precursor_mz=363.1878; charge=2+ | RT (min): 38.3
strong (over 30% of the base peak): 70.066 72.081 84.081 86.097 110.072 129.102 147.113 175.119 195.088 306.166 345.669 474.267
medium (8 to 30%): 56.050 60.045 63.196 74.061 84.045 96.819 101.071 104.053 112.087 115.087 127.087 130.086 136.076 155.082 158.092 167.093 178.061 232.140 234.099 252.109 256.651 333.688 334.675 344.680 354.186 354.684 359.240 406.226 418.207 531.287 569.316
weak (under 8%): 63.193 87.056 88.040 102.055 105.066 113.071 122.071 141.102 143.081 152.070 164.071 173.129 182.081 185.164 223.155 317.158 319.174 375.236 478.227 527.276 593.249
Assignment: GHLADGR
Confidence: fair, 80%
Could also be: GGHDALR - speculative, 15%
Different peptides fit this precursor.
Neutral mass: 724.361 Da
Peak annotations (first sequence): 175.119 y1, 232.140 y2, 418.207 y4, 531.287 y5, 334.675 y6^2, 195.088 b2, 158.092 y1-NH3, 167.093 a2, 354.186 prec-H2O^2, 86.097 imm(L/I), 88.040 imm(D), 110.072 imm(H), 112.087 imm(R-NH3)

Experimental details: The sample: organism: Synechococcus; treatment: cyanophage infection. The proteins underwent trypsin digestion. MS2 spectra: HCD, acquired on Q Exactive.